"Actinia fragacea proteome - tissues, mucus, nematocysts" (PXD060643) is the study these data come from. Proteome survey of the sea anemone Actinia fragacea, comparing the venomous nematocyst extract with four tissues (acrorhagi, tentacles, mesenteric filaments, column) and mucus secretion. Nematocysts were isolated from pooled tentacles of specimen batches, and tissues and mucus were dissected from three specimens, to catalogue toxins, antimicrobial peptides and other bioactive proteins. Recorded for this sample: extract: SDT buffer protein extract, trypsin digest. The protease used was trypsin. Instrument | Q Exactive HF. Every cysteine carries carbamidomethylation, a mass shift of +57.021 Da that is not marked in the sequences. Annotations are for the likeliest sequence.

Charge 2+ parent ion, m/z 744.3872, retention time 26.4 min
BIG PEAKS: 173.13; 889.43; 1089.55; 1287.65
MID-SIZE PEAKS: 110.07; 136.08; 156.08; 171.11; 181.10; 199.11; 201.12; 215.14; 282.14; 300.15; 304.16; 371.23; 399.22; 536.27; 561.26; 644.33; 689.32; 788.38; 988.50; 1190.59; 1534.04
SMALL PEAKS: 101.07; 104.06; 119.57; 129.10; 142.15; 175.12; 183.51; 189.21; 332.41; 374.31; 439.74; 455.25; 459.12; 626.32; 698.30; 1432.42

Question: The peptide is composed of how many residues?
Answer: 13 amino acid residues.

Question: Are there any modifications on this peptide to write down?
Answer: Nope.

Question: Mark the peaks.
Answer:
y(1) 175.12
y(2) 304.16
y(4) 561.26
y(5) 689.32
y(6) 788.38
y(7) 889.43
y(8) 988.50
y(9) 1089.55
y(10) 1190.59
y(11) 1287.65
y(11)(2+) 644.33
b(2) 201.12
b(4) 399.22
y(9)-18(2+) 536.27
a(2) 173.13
a(4) 371.23
PT-28 internal 171.11
PT-18 internal 181.10
PT internal 199.11
PTT-18 internal 282.14
PTT internal 300.15
imm(Q) 101.07

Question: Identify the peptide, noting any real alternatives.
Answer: TVPTTVTVQQEER 99%

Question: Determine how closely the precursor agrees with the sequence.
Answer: Using the theoretical m/z of 744.3886, one obtains an error of -1.9 ppm.